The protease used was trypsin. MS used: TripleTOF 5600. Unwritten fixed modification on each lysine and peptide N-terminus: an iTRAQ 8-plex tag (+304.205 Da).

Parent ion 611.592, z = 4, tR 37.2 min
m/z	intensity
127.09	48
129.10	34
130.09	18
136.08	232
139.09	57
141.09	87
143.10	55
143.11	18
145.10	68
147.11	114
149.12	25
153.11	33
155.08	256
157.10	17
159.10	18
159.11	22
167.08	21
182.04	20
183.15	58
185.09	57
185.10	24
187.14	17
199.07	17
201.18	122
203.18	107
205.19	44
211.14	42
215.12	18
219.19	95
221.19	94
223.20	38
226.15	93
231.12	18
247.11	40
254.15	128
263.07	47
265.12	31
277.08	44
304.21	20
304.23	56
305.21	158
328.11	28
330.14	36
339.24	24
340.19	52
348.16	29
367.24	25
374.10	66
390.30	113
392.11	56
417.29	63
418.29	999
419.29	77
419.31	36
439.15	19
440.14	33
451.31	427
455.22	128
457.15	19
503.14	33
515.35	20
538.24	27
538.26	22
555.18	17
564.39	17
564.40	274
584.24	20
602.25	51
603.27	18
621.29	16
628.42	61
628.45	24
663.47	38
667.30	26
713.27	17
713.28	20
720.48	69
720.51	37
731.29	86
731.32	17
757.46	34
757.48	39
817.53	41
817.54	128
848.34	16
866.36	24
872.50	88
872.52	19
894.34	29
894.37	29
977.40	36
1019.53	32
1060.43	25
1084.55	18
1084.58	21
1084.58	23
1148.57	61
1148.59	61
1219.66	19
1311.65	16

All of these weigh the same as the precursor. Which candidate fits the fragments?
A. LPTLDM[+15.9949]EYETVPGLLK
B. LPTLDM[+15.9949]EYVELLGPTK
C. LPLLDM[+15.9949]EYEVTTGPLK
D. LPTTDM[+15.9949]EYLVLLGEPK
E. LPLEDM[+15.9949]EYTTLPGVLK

LPLEDM[+15.9949]EYTTLPGVLK, option E. b and y ion matches: 5 for A, 3 for B, 5 for C, 3 for D and 13 for E.

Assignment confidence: confident
Fragment matches:
451.31,y1
564.40,y2
663.47,y3
720.51,y4
817.54,y5
418.29,b1
515.35,b2
628.42,b3
757.48,b4
872.50,b5
1019.53,b6
1148.59,b7
1311.65,b8
1084.58,b7-64
390.30,a1
127.09,internal PG-28
129.10,internal GV-28
155.08,internal PG
157.10,internal GV
183.15,internal PL-28
211.14,internal PL
247.11,internal YT-18
254.15,internal PGV
263.07,internal DM[+15.9949]
265.12,internal YT
277.08,internal M[+15.9949]E
374.10,internal EDM[+15.9949]-18
392.11,internal EDM[+15.9949]
440.14,internal M[+15.9949]EY
602.25,internal PLEDM[+15.9949]
731.29,internal PLEDM[+15.9949]E
136.08,Y immonium
305.21,intact tag